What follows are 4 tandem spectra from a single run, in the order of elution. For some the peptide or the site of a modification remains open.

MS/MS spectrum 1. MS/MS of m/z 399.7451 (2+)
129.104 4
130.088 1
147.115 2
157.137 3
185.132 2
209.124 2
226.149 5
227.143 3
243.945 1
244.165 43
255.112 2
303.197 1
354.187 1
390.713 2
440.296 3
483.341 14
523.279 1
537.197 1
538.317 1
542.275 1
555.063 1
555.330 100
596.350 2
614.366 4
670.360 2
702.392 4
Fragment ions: y1-H2O at 129.104, y1-NH3 at 130.088, y1 at 147.115, y2-NH3 at 227.143, y2 at 244.165, y4-H2O at 440.296, b5-NH3 at 538.317, b5 at 555.330
Best match: SRPLTPK (prob. 40%); alternatively AIVRDPK (prob. 30%)
More than one sequence is compatible with the scan.

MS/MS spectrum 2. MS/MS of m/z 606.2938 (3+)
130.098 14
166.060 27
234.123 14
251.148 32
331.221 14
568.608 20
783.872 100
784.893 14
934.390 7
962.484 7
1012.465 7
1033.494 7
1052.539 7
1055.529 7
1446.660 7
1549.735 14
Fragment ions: none made
Best match: EENEVPAPAPPPEEPSK (prob. 55%); alternatively LHPNDEDIHTANERR (prob. 15%)
More than one sequence is compatible with the scan.

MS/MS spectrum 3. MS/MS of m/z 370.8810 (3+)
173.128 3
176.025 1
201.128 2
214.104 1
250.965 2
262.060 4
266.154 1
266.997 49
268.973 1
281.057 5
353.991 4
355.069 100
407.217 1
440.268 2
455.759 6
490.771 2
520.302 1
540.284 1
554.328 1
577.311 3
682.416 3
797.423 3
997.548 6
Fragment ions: a2 at 173.128, b2 at 201.128, y3 at 440.268, y7²⁺ at 455.759, y8-NH3²⁺ at 490.771, b5-H2O at 540.284, y5 at 682.416, y6 at 797.423, y8 at 997.548
Best match: LSLDELHRK (prob. 80%)

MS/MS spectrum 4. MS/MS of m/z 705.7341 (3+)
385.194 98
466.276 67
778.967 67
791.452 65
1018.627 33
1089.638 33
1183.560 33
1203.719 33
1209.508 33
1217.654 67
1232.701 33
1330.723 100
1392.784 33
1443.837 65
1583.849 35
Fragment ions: y3 at 466.276, y13²⁺ at 778.967, y6 at 791.452, y9 at 1089.638, y10 at 1217.654, y11 at 1330.723, y12 at 1443.837
Best match: ETTVQILIQALNPLDYRK (prob. 90%)
Chemical formula: C95H159N25O29 | Precursor mass error: +3.3 ppm | Explained intensity: 58% | Backbone bonds with an ion: 7 of 17 | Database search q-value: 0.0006

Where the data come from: Digested with trypsin.